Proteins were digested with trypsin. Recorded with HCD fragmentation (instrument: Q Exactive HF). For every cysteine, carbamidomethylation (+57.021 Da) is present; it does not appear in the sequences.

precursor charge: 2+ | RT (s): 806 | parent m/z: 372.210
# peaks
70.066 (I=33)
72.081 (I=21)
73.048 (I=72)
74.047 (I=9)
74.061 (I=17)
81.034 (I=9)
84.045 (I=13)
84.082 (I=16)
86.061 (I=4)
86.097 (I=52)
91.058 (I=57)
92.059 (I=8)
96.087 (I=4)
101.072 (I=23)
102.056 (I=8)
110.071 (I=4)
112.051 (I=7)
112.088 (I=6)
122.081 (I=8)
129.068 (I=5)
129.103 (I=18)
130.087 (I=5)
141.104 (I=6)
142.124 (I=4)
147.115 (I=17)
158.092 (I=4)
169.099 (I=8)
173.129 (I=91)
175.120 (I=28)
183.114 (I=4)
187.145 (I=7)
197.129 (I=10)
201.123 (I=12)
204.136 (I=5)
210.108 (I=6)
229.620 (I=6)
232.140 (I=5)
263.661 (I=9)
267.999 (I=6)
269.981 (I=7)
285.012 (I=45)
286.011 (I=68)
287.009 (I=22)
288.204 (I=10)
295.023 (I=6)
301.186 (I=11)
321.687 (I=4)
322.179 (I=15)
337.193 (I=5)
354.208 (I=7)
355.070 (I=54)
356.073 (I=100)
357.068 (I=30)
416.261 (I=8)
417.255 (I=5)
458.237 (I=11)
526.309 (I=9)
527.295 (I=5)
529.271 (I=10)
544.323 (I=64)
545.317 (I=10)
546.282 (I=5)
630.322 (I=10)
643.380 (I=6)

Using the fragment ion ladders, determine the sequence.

For the precursor at m/z 372.210 in charge state 2+, the neutral mass is 742.405 Da.

y ladder (C-terminus first), start = water + proton (19.018):
y1 175.120: +156.102 = R
y2 232.140: +57.020 = G
y4 458.237: +226.097 = a gap, perhaps E + P
y5 529.271: +71.034 = A
y6 630.322: +101.051 = T
Step from the last y ion to MH+: 113.09 = L/I

Combined: LTA<gap 226.097>GR. These steps give only the mass of each gap. Any L could be I.

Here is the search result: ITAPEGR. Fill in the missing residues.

The gap of 226.097 is PE, calculated 226.095.
Peptide mass: 742.397 Da (calculated).

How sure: 0.98
Fragment assignments: imm P = 70.066, imm T = 74.061, imm E-H2O = 84.045, imm L/I = 86.097, imm E = 102.056, imm R-NH3 = 112.088, y1-NH3 = 158.092, y1 = 175.120, a2 = 187.145, b2-H2O = 197.129, y4²⁺ = 229.620, y2 = 232.140, y4 = 458.237, y5 = 529.271, y6 = 630.322